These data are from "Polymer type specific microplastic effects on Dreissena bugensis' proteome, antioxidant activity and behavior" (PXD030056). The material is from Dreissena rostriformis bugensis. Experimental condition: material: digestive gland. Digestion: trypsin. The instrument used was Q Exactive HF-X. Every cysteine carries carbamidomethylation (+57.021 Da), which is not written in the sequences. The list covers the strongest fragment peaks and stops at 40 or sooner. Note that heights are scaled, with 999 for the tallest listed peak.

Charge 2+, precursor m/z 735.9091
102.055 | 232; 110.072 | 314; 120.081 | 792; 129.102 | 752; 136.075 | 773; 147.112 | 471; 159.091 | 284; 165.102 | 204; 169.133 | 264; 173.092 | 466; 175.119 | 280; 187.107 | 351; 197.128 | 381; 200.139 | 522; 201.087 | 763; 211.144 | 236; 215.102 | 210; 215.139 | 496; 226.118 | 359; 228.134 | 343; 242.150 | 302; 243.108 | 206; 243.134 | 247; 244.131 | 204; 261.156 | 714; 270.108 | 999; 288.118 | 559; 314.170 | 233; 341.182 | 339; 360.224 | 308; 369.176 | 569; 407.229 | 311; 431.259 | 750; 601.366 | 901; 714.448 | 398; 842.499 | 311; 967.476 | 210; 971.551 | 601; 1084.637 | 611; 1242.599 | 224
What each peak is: y1 147.112 | y2 261.156 | y3 360.224 | y4 431.259 | y6 601.366 | y7 714.448 | y8 842.499 | y9 971.551 | y10 1084.637 | b2 201.087 | b3 288.118 | y1-H2O 129.102 | y2-NH3 244.131 | b3-H2O 270.108 | b4-H2O 369.176 | a2 173.092 | internal SV 187.107 | internal LE-CO 215.139 | internal QI 242.150 | internal LE 243.134 | Imm-E 102.055
Peptide: AESVLEQIGIAVNK [very high, 99%]
Monoisotopic mass: 1469.8090 Da
Share of listed intensity explained: 63%
Cleavages seen: 11 of 13
Protein: Serine hydroxymethyltransferase (DPMN_026357, A0A9D4RE75)
Location: 371-384
Observed mass: 1469.804 Da
Residues the ladder does not order: A1-E2, G9-I10